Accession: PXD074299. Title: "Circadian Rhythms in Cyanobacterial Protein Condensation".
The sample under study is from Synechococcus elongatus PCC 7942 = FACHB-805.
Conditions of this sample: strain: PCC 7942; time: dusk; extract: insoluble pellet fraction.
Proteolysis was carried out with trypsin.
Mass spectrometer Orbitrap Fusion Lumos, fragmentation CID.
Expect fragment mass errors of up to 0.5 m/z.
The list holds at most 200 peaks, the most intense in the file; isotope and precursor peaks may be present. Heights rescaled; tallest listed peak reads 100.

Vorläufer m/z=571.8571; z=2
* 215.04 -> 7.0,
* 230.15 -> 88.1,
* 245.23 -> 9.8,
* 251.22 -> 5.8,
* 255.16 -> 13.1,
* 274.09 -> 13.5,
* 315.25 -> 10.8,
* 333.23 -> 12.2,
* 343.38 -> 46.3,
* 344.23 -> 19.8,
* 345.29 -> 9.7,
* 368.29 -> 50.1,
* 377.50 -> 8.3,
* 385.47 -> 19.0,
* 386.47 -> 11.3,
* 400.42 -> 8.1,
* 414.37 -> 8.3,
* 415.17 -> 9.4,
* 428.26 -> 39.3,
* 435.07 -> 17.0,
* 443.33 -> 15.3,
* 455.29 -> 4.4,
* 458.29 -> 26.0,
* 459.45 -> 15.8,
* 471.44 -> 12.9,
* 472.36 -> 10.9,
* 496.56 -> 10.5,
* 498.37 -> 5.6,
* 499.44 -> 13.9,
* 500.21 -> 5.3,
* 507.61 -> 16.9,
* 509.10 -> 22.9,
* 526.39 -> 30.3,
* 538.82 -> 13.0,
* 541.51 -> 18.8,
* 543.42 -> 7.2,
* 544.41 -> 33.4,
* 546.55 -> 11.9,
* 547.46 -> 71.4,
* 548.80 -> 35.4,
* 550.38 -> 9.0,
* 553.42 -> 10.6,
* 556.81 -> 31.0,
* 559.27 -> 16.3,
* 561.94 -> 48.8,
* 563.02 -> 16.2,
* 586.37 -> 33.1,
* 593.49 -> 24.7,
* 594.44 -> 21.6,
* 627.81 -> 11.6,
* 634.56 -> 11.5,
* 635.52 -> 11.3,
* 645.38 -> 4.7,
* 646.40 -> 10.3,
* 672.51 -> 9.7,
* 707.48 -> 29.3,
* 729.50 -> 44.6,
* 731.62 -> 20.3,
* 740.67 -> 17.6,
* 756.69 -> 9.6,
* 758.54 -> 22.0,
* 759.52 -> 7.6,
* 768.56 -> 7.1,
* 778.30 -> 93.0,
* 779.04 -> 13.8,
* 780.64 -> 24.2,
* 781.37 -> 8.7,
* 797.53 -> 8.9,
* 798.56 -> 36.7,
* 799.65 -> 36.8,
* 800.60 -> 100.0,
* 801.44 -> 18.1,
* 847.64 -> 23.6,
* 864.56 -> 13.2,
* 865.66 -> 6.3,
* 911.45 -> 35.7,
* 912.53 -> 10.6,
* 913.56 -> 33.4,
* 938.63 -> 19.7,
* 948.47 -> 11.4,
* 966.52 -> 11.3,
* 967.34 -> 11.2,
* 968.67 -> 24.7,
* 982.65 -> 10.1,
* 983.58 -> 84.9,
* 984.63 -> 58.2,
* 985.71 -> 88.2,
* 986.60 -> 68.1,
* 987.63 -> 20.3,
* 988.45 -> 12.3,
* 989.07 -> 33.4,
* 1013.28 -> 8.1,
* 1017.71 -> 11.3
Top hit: (+229.16)-LAGSSLPLR
ID confidence: 0.95
Modifications: a TMT 6/10/11-plex tag on the N-terminus; Molecular formula: C48[13C]4H92N13[15N]O14; Mass error: -2.2 ppm; Intensity explained: 16%; Backbone bonds with an ion: 6 of 8; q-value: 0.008; Protein: ATP phosphoribosyltransferase regulatory subunit (hisZ, Q55267); Precursor neutral mass: 1141.700 Da
Assignments: 315.25 a1, 343.38 b1, 385.47 y3, 414.37 b2, 443.33 a3, 471.44 b3, 498.37 y4, 645.38 b5, 672.51 y6, 729.50 y7, 758.54 b6, 759.52 b6 13C, 800.60 y8, 801.44 y8 13C, 968.67 b8